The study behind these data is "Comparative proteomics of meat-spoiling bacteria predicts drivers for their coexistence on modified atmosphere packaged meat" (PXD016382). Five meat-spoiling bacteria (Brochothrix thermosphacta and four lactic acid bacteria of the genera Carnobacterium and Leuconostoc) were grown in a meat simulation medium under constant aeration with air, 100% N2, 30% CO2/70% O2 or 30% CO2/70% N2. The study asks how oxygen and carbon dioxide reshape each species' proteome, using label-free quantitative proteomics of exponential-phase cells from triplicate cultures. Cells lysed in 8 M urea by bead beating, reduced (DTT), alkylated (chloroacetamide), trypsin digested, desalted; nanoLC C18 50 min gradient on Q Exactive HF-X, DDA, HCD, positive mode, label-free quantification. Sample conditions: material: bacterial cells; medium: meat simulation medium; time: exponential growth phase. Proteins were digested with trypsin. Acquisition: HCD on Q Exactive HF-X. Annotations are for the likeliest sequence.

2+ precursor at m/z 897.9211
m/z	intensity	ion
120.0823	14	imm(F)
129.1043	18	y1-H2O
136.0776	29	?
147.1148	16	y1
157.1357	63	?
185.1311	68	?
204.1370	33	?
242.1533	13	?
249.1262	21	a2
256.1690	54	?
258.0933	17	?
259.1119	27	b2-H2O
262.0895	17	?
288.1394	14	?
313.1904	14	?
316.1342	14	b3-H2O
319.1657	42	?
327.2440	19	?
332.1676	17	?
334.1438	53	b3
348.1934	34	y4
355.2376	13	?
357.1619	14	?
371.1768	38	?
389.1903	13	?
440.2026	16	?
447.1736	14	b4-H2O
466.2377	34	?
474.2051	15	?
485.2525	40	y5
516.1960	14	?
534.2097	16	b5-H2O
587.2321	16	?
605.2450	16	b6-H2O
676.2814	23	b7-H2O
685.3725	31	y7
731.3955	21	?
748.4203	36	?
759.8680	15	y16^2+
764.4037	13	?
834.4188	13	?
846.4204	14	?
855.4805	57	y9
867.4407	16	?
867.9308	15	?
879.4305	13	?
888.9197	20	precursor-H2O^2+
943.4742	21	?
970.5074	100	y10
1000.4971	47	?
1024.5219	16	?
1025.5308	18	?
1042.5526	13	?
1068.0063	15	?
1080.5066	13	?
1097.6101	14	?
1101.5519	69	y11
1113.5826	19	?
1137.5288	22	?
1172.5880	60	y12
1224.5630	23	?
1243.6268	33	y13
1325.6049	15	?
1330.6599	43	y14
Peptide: EFGMSAAMN[Deamidated]GISLHGGSK (confident, 99%)
PTMs: deamidation on N9
Formula: C75H119N21O26S2
Monoisotopic mass: 1793.8077 Da
Precursor mass error: +11.1 ppm
Explained intensity: 44%
Bond coverage: 12 of 17
Protein's organism: Carnobacterium divergens